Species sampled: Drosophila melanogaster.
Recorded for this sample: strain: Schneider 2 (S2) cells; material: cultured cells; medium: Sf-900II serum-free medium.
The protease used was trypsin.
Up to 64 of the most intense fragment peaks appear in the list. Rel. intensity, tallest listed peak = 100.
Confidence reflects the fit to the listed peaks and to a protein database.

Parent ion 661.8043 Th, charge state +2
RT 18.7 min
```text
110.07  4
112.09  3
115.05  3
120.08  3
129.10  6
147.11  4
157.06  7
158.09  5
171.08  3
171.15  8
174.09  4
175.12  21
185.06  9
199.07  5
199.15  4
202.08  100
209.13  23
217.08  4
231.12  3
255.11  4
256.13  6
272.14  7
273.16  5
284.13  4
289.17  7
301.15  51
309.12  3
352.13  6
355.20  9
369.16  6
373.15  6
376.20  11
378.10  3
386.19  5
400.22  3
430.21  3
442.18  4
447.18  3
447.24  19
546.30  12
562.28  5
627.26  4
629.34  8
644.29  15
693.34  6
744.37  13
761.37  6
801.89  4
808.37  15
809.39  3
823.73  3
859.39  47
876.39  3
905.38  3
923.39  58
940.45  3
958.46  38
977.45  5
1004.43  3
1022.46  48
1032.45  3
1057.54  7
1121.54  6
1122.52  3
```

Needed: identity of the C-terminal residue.
It is arginine (R).

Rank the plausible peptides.
SNVVDDM(ox)VASNR - secure, 99%

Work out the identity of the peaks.
b2 = 202.08, y8 = 923.39, b3 = 301.15, y9 = 1022.46, y8-CH4SO = 859.39, y9-CH4SO = 958.46, y1 = 175.12, y4 = 447.24, y7 = 808.37, y7-CH4SO = 744.37, y5 = 546.30, y3 = 376.20, b2-NH3 = 185.06, internal-VV-CO = 171.15, y6-CH4SO = 629.34, y10-CH4SO = 1057.54, y2 = 289.17, y2-NH3 = 272.14, y6 = 693.34, y10 = 1121.54, a3 = 273.16, y1-NH3 = 158.09, b3-NH3 = 284.13, a2 = 174.09, internal-VV = 199.15, b8 = 876.39, internal-DDM(ox) = 378.10, immonium R-NH3 = 112.09, b4 = 400.22, y4-NH3 = 430.21

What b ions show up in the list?
b2, b3, b4 and b8.

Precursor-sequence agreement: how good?
Calculated m/z: 661.8039; error: +0.6 ppm.

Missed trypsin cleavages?
It has none.

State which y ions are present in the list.
y1, y2, y3, y4, y5, y6, y7, y8, y9 and y10.